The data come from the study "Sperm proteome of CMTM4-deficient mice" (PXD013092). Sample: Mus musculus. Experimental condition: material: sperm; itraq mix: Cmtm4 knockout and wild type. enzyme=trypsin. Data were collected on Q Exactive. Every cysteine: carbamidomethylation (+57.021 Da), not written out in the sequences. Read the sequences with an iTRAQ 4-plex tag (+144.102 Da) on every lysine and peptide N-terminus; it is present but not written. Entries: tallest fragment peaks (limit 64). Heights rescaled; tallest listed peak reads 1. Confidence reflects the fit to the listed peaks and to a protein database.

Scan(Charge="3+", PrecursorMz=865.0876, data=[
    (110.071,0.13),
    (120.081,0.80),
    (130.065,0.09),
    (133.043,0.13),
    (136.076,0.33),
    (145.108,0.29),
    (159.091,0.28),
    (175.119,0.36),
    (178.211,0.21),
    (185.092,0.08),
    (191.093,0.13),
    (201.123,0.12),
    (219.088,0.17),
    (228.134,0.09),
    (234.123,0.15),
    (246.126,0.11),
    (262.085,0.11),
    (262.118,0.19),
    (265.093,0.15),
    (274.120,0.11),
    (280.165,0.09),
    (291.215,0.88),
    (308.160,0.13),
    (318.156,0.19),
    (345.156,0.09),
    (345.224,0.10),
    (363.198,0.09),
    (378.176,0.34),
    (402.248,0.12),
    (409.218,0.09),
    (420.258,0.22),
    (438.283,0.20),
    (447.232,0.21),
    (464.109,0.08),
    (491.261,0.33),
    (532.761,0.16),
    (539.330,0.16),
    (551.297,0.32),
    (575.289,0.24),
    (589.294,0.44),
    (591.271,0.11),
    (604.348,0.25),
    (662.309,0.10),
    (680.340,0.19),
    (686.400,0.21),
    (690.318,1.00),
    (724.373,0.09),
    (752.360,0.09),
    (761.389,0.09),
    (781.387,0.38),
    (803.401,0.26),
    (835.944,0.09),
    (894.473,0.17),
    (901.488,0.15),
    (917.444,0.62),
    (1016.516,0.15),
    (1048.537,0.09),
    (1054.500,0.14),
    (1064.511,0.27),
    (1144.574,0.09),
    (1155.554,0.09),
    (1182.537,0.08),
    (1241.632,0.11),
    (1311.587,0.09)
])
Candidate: SSQQDINFINFTCLTEMEK (99%)
Chemical formula: C106[13C]6H177N27[15N]2O37S2
Calculated monoisotopic mass: 2592.2444 Da
Error: -1.3 ppm
Share of listed intensity explained: 53%
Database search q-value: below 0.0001
Neutral mass: 2592.241 Da
Stretches of unproven order: S1-Q3, I9-F11
Labelled peaks: 291.22: y1+; 420.26: y2+; 551.30: y3+; 680.34: y4+; 781.39: y5+; 894.47: y6+; 1054.50: y7+; 1155.55: y8+; 447.23: b3+; 575.29: b4+; 690.32: b5+; 803.40: b6+; 917.44: b7+; 1064.51: b8+; 402.25: y2-H2O+; 228.13: IN internal; 234.12: NF-CO internal; 246.13: CL-CO internal; 262.09: TC internal; 262.12: NF internal; 274.12: CL internal; 120.08: imm F; 133.04: imm C(cam); 145.11: intact tag